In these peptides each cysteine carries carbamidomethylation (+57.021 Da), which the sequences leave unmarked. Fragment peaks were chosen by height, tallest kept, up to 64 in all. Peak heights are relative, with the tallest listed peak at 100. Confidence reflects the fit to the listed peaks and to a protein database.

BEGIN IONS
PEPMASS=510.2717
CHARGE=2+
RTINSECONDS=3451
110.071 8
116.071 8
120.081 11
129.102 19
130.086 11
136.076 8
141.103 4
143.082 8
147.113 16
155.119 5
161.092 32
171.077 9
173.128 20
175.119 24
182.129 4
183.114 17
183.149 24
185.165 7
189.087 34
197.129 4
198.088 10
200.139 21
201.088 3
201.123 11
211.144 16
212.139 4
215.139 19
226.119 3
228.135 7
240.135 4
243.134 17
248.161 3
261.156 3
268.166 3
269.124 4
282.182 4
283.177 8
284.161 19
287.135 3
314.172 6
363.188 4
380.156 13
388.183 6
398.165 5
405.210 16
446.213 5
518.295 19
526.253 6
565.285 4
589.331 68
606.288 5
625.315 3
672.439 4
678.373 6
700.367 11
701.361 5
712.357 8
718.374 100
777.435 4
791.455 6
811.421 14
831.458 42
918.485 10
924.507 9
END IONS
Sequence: TSIEALTER (99%)
PTMs: none
Calculated mass: 1018.5295 Da
Mass error: -0.6 ppm
Neutral mass: 1018.529 Da
Peaks accounted for:
161.092 → a2
171.077 → b2-18
173.128 → internal SI-28
175.119 → y1
183.114 → internal SI-18
189.087 → b2
197.129 → internal LT-18
201.088 → internal EA
201.123 → internal SI
215.139 → internal LT
243.134 → internal IE
284.161 → b3-18
287.135 → y2-17
314.172 → internal IEA
388.183 → y3-17
405.210 → y3
518.295 → y4
589.331 → y5
700.367 → y6-18
718.374 → y6
831.458 → y7
918.485 → y8

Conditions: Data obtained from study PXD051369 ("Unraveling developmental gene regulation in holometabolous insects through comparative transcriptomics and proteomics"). Derived from Bombyx mori. Conditions of this sample: material: whole animal; time: egg, freshly laid (white); stage: egg. enzyme=trypsin. These are HCD spectra acquired on Orbitrap Exploris 480.